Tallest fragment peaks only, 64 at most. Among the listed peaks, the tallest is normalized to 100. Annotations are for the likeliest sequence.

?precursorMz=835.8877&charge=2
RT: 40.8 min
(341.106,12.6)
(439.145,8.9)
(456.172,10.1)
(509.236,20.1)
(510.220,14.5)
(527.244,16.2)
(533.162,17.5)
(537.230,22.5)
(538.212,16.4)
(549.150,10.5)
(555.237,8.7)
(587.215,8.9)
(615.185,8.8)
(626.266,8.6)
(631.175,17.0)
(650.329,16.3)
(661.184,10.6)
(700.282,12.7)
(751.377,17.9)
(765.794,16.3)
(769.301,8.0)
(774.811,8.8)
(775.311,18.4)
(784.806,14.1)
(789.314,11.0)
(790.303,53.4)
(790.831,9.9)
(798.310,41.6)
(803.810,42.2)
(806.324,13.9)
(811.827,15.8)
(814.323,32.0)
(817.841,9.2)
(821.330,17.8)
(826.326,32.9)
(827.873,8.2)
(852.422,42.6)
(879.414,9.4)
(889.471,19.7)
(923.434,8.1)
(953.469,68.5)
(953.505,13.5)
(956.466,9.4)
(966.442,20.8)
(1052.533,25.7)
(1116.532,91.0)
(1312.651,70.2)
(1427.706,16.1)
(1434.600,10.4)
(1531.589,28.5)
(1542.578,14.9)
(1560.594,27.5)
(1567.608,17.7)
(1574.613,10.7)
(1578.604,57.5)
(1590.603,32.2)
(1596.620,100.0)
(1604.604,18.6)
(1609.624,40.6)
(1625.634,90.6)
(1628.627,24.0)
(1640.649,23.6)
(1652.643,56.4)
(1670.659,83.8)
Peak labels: 650.33: y6, 751.38: y7, 852.42: y8, 953.47: y9, 1116.53: y10, 1312.65: y12, 456.17: b4, 555.24: b5, 889.47: y9-CH4SO, 1052.53: y10-CH4SO, 341.11: b3-H2O, 439.15: b4-NH3, 537.23: b5-H2O, 538.21: b5-NH3, 527.24: a5
Plausible peptides:
#1 EDNPVYTTTM[Oxidation]TGGLR, firm, 99%
Explained intensity: 27%; Bond coverage: 7 of 14; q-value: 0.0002; From protein: Complement component c3b, tandem duplicate 2 (LOC116065646, A0A8C9XMR8); Protein positions: 1236-1250; Measured neutral mass: 1669.761 Da; Order taken from the database: E1-N3, M10-R15

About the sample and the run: The digestion used trypsin. Instrument of acquisition: timsTOF Pro.